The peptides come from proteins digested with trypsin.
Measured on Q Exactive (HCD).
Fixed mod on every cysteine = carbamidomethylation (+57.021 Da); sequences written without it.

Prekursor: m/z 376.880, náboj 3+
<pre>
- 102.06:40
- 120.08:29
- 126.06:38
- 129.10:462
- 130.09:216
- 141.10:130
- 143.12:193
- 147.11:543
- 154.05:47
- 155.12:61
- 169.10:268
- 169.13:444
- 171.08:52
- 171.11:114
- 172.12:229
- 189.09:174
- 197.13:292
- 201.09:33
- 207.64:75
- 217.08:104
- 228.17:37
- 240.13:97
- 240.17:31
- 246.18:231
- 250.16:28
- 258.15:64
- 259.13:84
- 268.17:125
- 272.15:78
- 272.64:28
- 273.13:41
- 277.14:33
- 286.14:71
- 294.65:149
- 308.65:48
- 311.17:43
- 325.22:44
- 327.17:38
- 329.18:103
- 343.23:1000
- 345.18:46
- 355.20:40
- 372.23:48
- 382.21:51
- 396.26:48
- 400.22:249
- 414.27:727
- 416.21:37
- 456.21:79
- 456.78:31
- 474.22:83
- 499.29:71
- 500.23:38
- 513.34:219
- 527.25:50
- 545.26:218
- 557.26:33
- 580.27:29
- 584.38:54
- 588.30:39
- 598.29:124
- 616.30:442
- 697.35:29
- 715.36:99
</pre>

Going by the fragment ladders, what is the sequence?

The precursor, m/z 376.880 with charge state 3+, has neutral mass 1127.618 Da.

y series read C-terminus first; origin at water plus a proton (19.018):
y1 147.11: +128.09 = K
y2 246.18: +99.07 = V
y3 343.23: +97.05 = P
y4 414.27: +71.04 = A
y5 513.34: +99.07 = V
y6 584.38: +71.04 = A
What is left from the last y ion to MH+: 544.25 = an unread stretch

b ions: N-terminus first, starting mass one proton (1.007):
b2 217.08: +216.07 = a gap (could be D + T, or E + S, in either order)
b3 345.18: +128.10 = K
b4 474.22: +129.04 = E
b5 545.26: +71.04 = A
b6 616.30: +71.04 = A
b7 715.36: +99.06 = V

What the steps support is (216.07 Da)KEAAVAPVK; they leave the rest open.

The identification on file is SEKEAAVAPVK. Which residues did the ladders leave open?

Gap 216.07 -> SE (216.075)
Calculated mass 1127.619 Da; observed 1127.618 Da.

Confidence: 99%
Interpreted peaks: y3 (343.23); y4 (414.27); y1 (147.11); y1-18 (129.10); internal PV-28 (169.13); b6 (616.30); internal PV (197.13); internal AP (169.10); internal KEAA (400.22); y2 (246.18); y3^2 (172.12); y5 (513.34); b5 (545.26); y1-17 (130.09); internal AV-28 (143.12); a2 (189.09); internal AP-28 (141.10); internal VAP (268.17); b6-18 (598.29); internal AV (171.11); b2 (217.08); internal KEA (329.18); b7 (715.36); internal EK-18 (240.13); b4 (474.22); b4-18 (456.21); y4^2 (207.64); internal EK (258.15); y6 (584.38); b5-18 (527.25); y4-18 (396.26); b6^2 (308.65); b3 (345.18); y3-18 (325.22); internal KEA-18 (311.17); b5^2 (273.13); E immonium (102.06); a6 (588.30); b3-18 (327.17); y2-18 (228.17); internal EA (201.09); y9^2 (456.78); b7-18 (697.35)